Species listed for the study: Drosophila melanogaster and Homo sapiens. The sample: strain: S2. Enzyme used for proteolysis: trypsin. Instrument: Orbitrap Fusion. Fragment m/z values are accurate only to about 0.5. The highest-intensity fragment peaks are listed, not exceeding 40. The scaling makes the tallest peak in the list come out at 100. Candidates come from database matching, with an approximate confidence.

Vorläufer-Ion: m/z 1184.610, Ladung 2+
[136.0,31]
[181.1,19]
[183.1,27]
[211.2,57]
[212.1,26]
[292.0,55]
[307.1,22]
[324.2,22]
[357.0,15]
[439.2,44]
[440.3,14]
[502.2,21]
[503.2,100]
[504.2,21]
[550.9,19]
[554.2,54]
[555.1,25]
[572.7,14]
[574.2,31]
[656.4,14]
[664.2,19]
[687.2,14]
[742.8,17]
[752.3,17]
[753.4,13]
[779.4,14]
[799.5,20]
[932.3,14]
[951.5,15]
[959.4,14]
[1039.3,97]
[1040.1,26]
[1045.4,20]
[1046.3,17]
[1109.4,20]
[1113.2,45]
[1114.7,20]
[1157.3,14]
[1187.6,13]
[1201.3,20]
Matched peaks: y2 = 307.1 | y4 = 503.2 | y5 = 574.2 | y6 = 687.2 | y19^2 = 1039.3 | b2 = 292.0 | b4 = 502.2 | y4 13C = 504.2
Sequence: YQPLIDDPTPAILDELAPVC(+57.02)K, 0.90
Molecular formula: C107H170N24O34S | Theoretical neutral mass: 2367.2032 Da | Share of listed intensity explained: 33% | Cleavages seen: 6 of 20 | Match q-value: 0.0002 | Protein match: Precocious dissociation of sisters 5, isoform A (pds5, A1Z8S6) | Location: 692-712 | Protein's organism: Drosophila melanogaster | Observed mass: 2367.205 Da | Order not fixed by the main ion series: Y1-Q2, P3-L4, I5-E15, P18-V19, C20-K21